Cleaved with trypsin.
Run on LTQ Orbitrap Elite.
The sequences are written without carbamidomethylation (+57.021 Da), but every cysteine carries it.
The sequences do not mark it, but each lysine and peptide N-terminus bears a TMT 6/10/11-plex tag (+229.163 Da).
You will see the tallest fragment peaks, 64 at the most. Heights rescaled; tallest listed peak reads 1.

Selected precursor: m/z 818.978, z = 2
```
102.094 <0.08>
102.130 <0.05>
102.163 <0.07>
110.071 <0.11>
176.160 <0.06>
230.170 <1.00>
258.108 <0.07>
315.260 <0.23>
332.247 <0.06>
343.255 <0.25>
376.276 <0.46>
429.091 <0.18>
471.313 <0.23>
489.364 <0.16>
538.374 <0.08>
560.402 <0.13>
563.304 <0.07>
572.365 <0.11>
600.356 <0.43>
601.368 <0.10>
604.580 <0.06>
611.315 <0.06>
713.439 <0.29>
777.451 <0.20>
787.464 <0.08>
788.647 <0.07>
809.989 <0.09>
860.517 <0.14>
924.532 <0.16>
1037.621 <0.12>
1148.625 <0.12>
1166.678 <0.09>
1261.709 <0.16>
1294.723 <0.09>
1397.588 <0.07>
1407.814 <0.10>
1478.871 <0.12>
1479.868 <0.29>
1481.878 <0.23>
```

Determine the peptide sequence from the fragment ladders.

Precursor m/z 818.978 at 2+ works out to 1635.941 Da neutral mass.

y series, C-terminal end first, starting from the mass of water plus a proton (19.018):
y1 376.276: +357.258 = K(+229.16)
y2 489.364: +113.088 = L/I
y3 560.402: +71.038 = A
y5 777.451: +217.049 = a gap that may be C(+57.02) + G (this step gives no order)
y6 924.532: +147.081 = F
y7 1037.621: +113.089 = L/I
y9 1294.723: +257.102 = a gap that may be A + W, or C(+57.02) + P, or E + Q (this step gives no order)
Subtract the last y ion from the whole peptide (MH+): 342.23 = L/I with the terminal +229.16

b series, read from the N-terminus, starting from a proton (1.007):
b1 343.255: +342.248 = L/I with the terminal +229.16
b2 471.313: +128.058 = Q
b3 600.356: +129.043 = E
b4 713.439: +113.083 = L/I
b5 860.517: +147.078 = F
b? 1261.709: +401.192 = residues not identified by this step
MH+ - H2O - last b ion: 357.23 = K(+229.16)

So far the sequence reads LQELF<217.049>ALK, with masses in place of the unread parts. Leu and Ile weigh the same, so both are written L.

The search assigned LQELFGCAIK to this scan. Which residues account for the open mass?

Gap 217.049 -> GC[+57.0215] (217.052)
Whole peptide: calculated 1635.942 Da, measured 1635.941.

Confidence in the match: very strong, 99%
Labelled peaks: 376.276 is y1, 489.364 is y2, 560.402 is y3, 777.451 is y5, 924.532 is y6, 1037.621 is y7, 1294.723 is y9, 343.255 is b1, 471.313 is b2, 600.356 is b3, 713.439 is b4, 860.517 is b5, 1261.709 is b9, 1148.625 is y8-H2O, 315.260 is a1, 572.365 is a3, 809.989 is precursor-H2O 2+, 258.108 is internal QE, 230.170 is intact tag